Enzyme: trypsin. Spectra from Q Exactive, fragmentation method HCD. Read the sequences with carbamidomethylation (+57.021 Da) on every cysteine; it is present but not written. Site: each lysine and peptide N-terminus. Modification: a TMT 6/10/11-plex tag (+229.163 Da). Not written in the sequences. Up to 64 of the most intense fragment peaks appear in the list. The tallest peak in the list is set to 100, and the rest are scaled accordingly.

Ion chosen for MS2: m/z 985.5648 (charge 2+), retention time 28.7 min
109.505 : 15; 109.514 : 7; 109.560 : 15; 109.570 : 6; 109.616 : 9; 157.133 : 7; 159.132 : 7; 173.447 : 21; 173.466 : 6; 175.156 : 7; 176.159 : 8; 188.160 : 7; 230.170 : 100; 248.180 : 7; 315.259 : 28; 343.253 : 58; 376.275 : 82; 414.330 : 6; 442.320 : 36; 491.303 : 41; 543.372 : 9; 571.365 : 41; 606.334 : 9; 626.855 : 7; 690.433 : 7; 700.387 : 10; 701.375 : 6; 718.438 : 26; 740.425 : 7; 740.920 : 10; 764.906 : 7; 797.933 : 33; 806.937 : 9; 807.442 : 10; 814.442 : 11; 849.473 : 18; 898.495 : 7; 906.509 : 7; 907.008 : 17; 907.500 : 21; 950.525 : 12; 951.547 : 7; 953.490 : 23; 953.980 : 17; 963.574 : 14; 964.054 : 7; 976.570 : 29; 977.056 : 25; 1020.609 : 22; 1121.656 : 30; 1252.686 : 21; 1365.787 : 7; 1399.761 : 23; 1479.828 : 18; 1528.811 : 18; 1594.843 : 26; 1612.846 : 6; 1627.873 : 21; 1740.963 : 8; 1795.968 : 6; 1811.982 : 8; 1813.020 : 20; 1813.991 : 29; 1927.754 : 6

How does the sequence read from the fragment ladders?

A precursor at m/z 985.5648 with charge 2+ means a neutral mass of 1969.115 Da.

y series from the C-terminal end, starting value H2O + H+ (19.018):
y1 376.275: +357.257 = K(+229.16)
y2 491.303: +115.028 = D
y3 606.334: +115.031 = D
y4 963.574: +357.240 = K(+229.16)
y5 1020.609: +57.035 = G
y6 1121.656: +101.047 = T
y7 1252.686: +131.030 = M
y8 1399.761: +147.075 = F
y9 1528.811: +129.050 = E
y10 1627.873: +99.062 = V
Subtracting the last y ion from MH+: 342.25 = L/I with the terminal +229.16

b ladder, starting at 1.007 for a proton, read from the N-terminus:
b1 343.253: +342.246 = L/I with the terminal +229.16
b2 442.320: +99.067 = V
b3 571.365: +129.045 = E
b4 718.438: +147.073 = F
b5 849.473: +131.035 = M
b6 950.525: +101.052 = T
b? 1479.828: +529.303 = a gap, left open
b? 1594.843: +115.015 = D
Last b ion to MH+ minus water: 357.27 = K(+229.16)

The spectrum is assigned to LVEFMTGKDDK, calculated mass 1969.116 Da. The mass differences alone cannot distinguish L from I.

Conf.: 0.99
Interpreted peaks: 376.275 y1 +K; 491.303 y2 +D; 606.334 y3 +D; 963.574 y4 +K; 1020.609 y5 +G; 1121.656 y6 +T; 1252.686 y7 +M; 626.855 y7 2+; 1399.761 y8 +F; 700.387 y8 2+; 1528.811 y9 +E; 764.906 y9 2+; 1627.873 y10 +V; 814.442 y10 2+; 343.253 b1 +L; 442.320 b2 +V; 571.365 b3 +E; 718.438 b4 +F; 849.473 b5 +M; 950.525 b6 +T; 1479.828 b9 +GKD; 740.425 b9 2+; 1594.843 b10 +D; 797.933 b10 2+; 315.259 a1; 414.330 a2; 543.372 a3; 976.570 p-H2O 2+; 977.056 p-NH3 2+; 230.170 cleaved tag; 740.920 b9 2+ iso1